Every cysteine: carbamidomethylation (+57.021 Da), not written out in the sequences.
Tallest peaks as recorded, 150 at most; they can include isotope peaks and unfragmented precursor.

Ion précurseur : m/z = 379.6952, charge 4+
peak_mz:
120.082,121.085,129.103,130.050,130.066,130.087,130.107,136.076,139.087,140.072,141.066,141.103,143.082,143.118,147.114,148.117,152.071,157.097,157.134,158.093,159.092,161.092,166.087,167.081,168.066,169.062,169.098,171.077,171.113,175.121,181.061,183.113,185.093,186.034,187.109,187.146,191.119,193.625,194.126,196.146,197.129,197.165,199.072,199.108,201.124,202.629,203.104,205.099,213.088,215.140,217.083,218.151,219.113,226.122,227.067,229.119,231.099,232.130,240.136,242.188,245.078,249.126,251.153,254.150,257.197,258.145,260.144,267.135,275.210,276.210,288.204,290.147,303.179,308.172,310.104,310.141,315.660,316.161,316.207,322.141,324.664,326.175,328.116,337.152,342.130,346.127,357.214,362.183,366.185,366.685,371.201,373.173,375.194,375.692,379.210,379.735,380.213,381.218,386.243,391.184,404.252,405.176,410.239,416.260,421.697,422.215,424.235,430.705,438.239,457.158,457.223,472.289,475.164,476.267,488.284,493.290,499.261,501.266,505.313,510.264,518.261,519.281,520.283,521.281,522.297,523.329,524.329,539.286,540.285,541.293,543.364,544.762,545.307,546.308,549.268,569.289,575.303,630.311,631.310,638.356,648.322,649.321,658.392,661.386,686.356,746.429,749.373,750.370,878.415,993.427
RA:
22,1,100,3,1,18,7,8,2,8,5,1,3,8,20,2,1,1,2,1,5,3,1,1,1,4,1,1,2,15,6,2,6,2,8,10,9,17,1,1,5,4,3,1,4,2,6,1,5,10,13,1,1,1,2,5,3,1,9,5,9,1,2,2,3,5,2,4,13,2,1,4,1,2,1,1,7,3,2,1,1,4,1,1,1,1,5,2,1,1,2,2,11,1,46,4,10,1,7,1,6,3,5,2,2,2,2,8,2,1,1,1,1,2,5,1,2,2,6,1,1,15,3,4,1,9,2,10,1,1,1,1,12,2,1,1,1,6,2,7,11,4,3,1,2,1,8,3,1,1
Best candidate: [Glu->pyro-Glu]-EGLKLDETEDEKK
Estimated probability: 65%
Not ruled out: -
Measured neutral mass: 1514.752 Da
Peak labels:
| m/z | ion |
|---|---|
| 129.103 | y1-H2O |
| 130.087 | y1-NH3 |
| 141.066 | a2 |
| 147.114 | y1 |
| 148.117 | y1 13C |
| 169.062 | b2 |
| 193.625 | y3-H2O++ |
| 194.126 | y3-H2O++ 13C |
| 202.629 | y3++ |
| 254.150 | a3 |
| 257.197 | y2-H2O |
| 260.144 | y4++ |
| 275.210 | y2 |
| 315.660 | y5-H2O++ |
| 316.161 | y5-H2O++ 13C |
| 324.664 | y5++ |
| 328.116 | int. DET-H2O |
| 346.127 | int. DET |
| 357.214 | int. KLD |
| 366.185 | y6-H2O++ |
| 373.173 | int. DEK |
| 375.194 | y6++ |
| 375.692 | y6++ 13C |
| 386.243 | y3-H2O |
| 404.252 | y3 |
| 410.239 | b4 |
| 430.705 | y7-H2O++ |
| 457.223 | b12+++ |
| 501.266 | y4-H2O |
| 505.313 | b5-H2O |
| 519.281 | y4 |
| 520.283 | y4 13C |
| 523.329 | b5 |
| 524.329 | b5 13C |
| 544.762 | y9-H2O++ |
| 630.311 | y5-H2O |
| 631.310 | y5-H2O 13C |
| 638.356 | b6 |
| 648.322 | y5 |
| 649.321 | y5 13C |
| 749.373 | y6 |
| 750.370 | y6 13C |
| 878.415 | y7 |

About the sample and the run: The biological material was derived from Arabidopsis thaliana. Conditions of this sample: strain: Col-0; genotype: wild type; material: seedlings (cotyledons); treatment: lincomycin; time: 6 days after sowing; extract: soluble protein fraction. The peptides come from proteins digested with trypsin. Spectra were acquired on Q Exactive.